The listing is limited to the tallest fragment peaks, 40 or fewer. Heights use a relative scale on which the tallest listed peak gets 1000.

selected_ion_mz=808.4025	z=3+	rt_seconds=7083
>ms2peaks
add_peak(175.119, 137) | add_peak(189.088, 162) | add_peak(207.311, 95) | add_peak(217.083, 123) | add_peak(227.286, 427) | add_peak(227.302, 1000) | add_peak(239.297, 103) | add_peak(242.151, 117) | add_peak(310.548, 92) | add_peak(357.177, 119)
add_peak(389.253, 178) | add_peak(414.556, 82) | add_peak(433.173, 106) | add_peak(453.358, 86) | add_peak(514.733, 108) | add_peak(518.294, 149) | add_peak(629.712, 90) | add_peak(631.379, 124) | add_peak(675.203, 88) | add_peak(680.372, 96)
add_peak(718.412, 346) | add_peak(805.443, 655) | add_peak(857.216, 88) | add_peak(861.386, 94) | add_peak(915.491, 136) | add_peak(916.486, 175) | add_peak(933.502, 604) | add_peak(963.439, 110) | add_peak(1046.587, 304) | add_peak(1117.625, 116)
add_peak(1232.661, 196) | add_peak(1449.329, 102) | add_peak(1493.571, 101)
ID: SELDQYAGVEVDALQSSIETLR
ID confidence: very high
Modifications: none; Elemental formula: C103H167N27O40; Error: -0.3 ppm; Share of listed intensity explained: 55%; Residues the ladder does not order: S1-E2, L3-V9, E10-V11, T20-L21
Labelled peaks:
  175.119 y1
  189.088 a2
  217.083 b2
  242.151 int. LQ
  357.177 int. LDQ
  389.253 y3
  518.294 y4
  631.379 y5
  718.412 y6
  805.443 y7
  915.491 y8-H2O
  933.502 y8
  963.439 b9
  1046.587 y9
  1117.625 y10
  1232.661 y11

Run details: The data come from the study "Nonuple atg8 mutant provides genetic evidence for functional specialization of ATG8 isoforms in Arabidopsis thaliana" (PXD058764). The analysed material came from Arabidopsis thaliana. Sample conditions: strain: Col-0; material: seedlings, 7-day-old; extract: streptavidin pull-down of biotinylated proteins, on-bead trypsin digest. Proteolytic enzyme: trypsin. Instrument used: Orbitrap Exploris 480. Fragmentation used: HCD.